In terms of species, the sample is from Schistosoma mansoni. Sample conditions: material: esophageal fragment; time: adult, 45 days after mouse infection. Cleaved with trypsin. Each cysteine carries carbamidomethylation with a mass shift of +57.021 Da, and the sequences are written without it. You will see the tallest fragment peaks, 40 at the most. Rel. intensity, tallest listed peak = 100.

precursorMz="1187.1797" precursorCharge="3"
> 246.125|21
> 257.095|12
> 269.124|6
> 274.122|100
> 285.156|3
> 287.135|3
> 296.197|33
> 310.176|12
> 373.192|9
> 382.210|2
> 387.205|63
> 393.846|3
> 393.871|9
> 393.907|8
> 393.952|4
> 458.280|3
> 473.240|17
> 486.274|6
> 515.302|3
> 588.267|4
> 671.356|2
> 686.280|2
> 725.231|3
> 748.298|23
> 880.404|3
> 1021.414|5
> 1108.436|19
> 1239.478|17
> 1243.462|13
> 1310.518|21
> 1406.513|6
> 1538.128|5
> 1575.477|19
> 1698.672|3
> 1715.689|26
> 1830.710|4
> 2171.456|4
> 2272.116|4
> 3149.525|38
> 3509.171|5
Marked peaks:
310.176: y2 +YK
473.240: y3 +Y
588.267: y4 +D
748.298: y5 +C
1021.414: y7 +CI
1108.436: y8 +S
1239.478: y9 +M
1310.518: y10 +A
1715.689: y14
274.122: b2 +LC
387.205: b3 +L
486.274: b4 +V
671.356: b6 +GQ
1698.672: y14-NH3
246.125: a2
458.280: a4
269.124: NPG internal
285.156: VGQ internal
287.135: GQT internal
373.192: CLV internal
Best match: LCLVGQTIDDNLNNCNPGNHAMSCICDYYK [good, 90%]
PTMs: only the fixed ones; Chemical formula: C146H227N43O51S5; Precursor mass error: +2.2 ppm; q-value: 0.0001; Taxon: Schistosoma mansoni; Measured neutral mass: 3558.517 Da